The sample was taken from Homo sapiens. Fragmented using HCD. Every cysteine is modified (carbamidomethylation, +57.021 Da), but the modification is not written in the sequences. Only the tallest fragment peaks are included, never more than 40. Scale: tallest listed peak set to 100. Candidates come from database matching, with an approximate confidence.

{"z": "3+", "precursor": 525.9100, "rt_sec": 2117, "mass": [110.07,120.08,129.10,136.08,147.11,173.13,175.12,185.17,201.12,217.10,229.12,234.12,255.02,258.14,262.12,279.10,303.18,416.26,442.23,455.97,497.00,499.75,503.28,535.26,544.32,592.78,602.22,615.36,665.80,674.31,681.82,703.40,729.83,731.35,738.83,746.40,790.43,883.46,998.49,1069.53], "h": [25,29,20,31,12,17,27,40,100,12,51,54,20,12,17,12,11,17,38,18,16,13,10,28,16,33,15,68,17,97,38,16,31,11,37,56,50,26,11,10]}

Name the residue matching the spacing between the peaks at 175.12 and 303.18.
The gap amounts to 128.06; the matching residue is glutamine (Q) at residue mass 128.06.

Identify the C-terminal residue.
The residue is arginine (R).

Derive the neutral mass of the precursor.
1574.708 Da, calculated as (m/z − 1.00728) × 3.

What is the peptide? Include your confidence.
VEYDADHMAQLQR (prob. 90%)

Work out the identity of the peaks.
175.12 → y1
303.18 → y2
416.26 → y3
544.32 → y4
615.36 → y5
746.40 → y6
883.46 → y7
442.23 → y7(2+)
998.49 → y8
499.75 → y8(2+)
1069.53 → y9
535.26 → y9(2+)
592.78 → y10(2+)
674.31 → y11(2+)
738.83 → y12(2+)
229.12 → b2
665.80 → y11-17(2+)
729.83 → y12-18(2+)
201.12 → a2
279.10 → internal YD
110.07 → Imm-H
136.08 → Imm-Y

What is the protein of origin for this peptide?
Exocyst complex component 8 (EXOC8, Q8IYI6), residues 190 to 202.

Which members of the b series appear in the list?
b2.

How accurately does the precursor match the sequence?
The mass error is -4.2 ppm, as the calculated m/z is 525.9122.

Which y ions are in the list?
y1, y2, y3, y4, y5, y6, y7, y8, y9, y10, y11 and y12.